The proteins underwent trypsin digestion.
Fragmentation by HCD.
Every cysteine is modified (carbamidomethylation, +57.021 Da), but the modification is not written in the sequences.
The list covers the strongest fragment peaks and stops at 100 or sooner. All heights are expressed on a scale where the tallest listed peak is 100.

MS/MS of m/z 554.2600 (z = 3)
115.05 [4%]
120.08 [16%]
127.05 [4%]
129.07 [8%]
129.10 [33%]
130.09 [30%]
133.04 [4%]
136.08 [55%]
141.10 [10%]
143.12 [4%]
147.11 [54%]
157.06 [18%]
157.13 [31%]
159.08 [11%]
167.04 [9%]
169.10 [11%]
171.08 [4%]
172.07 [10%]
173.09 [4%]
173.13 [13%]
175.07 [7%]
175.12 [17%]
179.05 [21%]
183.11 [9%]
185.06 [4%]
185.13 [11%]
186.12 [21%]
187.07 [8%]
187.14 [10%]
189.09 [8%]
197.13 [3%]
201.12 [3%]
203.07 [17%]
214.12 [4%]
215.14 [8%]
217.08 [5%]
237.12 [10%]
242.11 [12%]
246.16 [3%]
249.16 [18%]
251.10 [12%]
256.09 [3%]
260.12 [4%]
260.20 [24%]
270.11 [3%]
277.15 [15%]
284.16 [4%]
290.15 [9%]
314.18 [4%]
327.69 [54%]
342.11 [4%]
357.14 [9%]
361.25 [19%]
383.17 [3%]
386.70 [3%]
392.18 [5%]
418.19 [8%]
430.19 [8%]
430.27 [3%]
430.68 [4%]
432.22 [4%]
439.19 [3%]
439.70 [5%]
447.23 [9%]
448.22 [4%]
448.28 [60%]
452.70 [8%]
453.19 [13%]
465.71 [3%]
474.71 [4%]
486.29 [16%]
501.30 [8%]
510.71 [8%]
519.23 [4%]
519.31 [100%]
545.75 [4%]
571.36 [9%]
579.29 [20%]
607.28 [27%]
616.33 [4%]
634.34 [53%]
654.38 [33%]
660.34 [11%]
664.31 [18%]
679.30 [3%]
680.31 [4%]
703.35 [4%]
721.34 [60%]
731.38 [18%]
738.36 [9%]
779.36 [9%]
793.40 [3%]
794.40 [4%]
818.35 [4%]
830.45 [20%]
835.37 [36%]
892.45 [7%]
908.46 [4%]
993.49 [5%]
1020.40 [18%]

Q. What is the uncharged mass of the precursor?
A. 1659.758 Da, which is the difference m/z − 1.00728 multiplied by 3.

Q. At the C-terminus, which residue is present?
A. Lysine (K)

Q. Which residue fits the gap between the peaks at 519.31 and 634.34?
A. For a gap of 115.03, the match is aspartate (D), with residue mass 115.03.

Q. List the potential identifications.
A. NVMYFNGNSDASTIK
Confidence in the match: 99%

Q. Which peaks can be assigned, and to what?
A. 120.08 immonium F | 129.10 y1-H2O | 130.09 y1-NH3 | 136.08 immonium Y | 147.11 y1 | 186.12 a2 | 214.12 b2 | 242.11 internal-AST-H2O | 260.12 internal-AST | 260.20 y2 | 361.25 y3 | 430.27 y4-H2O | 448.28 y4 | 501.30 y5-H2O | 519.31 y5 | 616.33 y6-H2O | 634.34 y6